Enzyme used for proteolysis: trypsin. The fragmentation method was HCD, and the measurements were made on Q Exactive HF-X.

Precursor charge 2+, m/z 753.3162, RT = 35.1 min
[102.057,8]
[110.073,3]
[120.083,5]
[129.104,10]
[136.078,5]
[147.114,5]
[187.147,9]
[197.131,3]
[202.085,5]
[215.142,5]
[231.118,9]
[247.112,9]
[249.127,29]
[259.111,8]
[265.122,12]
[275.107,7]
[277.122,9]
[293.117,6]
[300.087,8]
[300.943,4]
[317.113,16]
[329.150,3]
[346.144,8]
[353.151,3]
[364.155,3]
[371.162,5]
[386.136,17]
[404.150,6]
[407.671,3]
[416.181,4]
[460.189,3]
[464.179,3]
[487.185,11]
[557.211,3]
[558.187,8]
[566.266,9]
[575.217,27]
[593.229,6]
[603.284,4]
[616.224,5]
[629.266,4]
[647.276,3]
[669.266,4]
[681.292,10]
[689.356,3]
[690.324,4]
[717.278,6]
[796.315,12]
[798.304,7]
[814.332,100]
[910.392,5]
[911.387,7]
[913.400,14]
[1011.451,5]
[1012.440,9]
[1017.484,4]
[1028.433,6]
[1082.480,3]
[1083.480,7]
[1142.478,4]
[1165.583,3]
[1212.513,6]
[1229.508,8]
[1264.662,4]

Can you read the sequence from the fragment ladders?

Since the precursor at m/z 753.3162 has charge 2+, its neutral mass is 1504.618 Da.

y series, C-terminal residue first, counted from water plus a proton (19.018):
y ion 386.136: +367.118 = a gap, not read here
y ion 487.185: +101.049 = T
y ion 616.224: +129.039 = E
y ion 717.278: +101.054 = T
y ion 814.332: +97.054 = P
y ion 913.400: +99.068 = V
y ion 1028.433: +115.033 = D
y ion 1142.478: +114.045 = N
y ion 1229.508: +87.030 = S
Interval from the last y ion to the full peptide (MH+): 276.12 = tentatively E + F, order unknown

b series from the N-terminal end, starting value H+ (1.007):
b2 277.122: +276.115 = tentatively E + F, order unknown
b3 364.155: +87.033 = S
b5 593.229: +229.074 = tentatively D + N, order unknown

Result: [276.115 Da]SNDVPTET[367.118 Da], incomplete where a mass is shown.

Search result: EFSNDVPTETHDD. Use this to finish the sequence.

EF accounts for the 276.115 gap (calc. 276.111).
HDD accounts for the 367.118 gap (calc. 367.113).
The whole peptide comes to 1504.595 Da, against 1504.618 measured.

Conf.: high, 99%
Labelled peaks:
ion	m/z
y3	386.136
y4	487.185
y5	616.224
y6	717.278
y7	814.332
y7^2	407.671
y8	913.400
y9	1028.433
y10	1142.478
y11	1229.508
b2	277.122
b3	364.155
b5	593.229
y7-H2O	796.315
b2-H2O	259.111
b3-H2O	346.144
b4-H2O	460.189
b5-H2O	575.217
a1	102.057
a2	249.127
int. VP	197.131
int. SN	202.085
int. SND	317.113
int. NDV	329.150
int. SNDV	416.181
int. PTETH	566.266
int. PTETHD	681.292
imm. H	110.073
imm. F	120.083